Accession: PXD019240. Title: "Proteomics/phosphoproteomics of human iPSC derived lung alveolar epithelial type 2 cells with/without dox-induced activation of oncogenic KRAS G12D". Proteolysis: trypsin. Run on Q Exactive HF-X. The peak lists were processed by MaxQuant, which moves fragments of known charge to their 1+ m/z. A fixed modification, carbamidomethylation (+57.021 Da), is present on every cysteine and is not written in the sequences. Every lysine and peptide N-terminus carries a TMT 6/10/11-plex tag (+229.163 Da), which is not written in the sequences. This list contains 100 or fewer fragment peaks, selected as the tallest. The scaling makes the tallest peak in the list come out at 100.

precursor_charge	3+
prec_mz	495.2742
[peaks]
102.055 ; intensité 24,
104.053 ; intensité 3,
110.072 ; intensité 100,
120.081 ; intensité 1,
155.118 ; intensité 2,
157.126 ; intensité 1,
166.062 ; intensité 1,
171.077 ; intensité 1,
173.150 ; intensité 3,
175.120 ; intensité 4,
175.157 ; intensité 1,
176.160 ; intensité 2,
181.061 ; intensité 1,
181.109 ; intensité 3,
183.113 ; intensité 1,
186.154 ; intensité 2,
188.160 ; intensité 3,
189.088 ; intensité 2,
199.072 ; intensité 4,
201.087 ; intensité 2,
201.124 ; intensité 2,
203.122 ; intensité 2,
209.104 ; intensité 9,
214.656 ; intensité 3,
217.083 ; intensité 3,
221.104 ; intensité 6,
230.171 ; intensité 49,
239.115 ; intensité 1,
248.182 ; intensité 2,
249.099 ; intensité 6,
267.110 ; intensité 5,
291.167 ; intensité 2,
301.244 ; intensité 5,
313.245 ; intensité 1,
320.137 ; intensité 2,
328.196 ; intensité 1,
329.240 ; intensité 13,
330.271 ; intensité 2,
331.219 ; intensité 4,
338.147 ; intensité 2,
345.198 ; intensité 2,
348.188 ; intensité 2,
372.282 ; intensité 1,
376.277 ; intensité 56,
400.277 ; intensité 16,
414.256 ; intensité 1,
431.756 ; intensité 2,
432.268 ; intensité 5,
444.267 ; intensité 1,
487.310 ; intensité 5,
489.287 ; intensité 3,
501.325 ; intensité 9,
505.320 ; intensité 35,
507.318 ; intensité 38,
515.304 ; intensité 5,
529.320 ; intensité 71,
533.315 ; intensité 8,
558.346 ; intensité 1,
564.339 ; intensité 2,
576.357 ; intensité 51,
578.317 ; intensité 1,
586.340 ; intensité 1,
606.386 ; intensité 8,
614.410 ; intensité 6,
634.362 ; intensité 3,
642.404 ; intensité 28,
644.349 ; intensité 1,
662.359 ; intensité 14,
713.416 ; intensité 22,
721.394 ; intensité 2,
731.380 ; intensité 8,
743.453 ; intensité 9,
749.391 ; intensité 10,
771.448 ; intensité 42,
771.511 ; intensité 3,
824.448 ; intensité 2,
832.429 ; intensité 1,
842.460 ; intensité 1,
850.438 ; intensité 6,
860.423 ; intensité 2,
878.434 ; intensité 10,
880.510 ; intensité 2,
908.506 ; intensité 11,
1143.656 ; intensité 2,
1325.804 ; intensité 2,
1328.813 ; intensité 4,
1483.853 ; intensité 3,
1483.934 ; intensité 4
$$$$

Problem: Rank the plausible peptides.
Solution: TTTESEVMK
Certainty: secure

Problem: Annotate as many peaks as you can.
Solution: 102.055 = imm E, 104.053 = imm M, 230.171 = cleaved tag, 331.219 = b1, 376.277 = y1, 414.256 = b2-H2O, 432.268 = b2, 505.320 = a3, 507.318 = y2, 515.304 = b3-H2O, 533.315 = b3, 606.386 = y3, 634.362 = a4, 644.349 = b4-H2O, 662.359 = b4, 721.394 = a5, 731.380 = b5-H2O, 749.391 = b5, 850.438 = a6, 860.423 = b6-H2O, 878.434 = b6